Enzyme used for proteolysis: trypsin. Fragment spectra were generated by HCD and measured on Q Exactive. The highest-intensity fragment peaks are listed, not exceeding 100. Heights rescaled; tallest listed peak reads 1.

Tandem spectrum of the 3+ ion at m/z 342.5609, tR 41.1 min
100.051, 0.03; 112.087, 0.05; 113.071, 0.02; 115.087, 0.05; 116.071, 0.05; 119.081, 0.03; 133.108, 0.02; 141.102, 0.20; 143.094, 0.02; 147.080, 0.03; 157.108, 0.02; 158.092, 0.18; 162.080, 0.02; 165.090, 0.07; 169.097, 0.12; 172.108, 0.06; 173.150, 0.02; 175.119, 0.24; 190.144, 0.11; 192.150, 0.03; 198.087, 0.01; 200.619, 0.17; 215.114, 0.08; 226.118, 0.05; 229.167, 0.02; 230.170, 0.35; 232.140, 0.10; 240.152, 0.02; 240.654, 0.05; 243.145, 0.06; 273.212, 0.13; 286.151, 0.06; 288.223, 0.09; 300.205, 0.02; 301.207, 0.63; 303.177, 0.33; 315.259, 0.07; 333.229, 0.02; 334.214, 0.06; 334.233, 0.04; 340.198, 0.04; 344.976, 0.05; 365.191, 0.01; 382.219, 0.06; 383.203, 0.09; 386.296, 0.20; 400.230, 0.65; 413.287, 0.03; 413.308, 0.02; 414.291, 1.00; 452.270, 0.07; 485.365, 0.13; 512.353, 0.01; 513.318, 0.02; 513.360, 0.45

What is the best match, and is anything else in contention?
  [TMT6plex]-ALVLPAGR	near certain

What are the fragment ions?
immonium R-NH3 (112.087), int PA-CO (141.102), y1-H2O+ (157.108), y1-NH3+ (158.092), int PA (169.097), y1+ (175.119), y4++ (200.619), y2-NH3+ (215.114), int PAG (226.118), intact tag (230.170), y2+ (232.140), a1+ (273.212), y3-NH3+ (286.151), b1+ (301.207), y3+ (303.177), y4-H2O+ (382.219), y4-NH3+ (383.203), a2+ (386.296), y4+ (400.230), b2+ (414.291), a3+ (485.365), y5+ (513.318), b3+ (513.360)

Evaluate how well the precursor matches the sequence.
The m/z should be 342.5605 in theory, so the error is +1.2 ppm.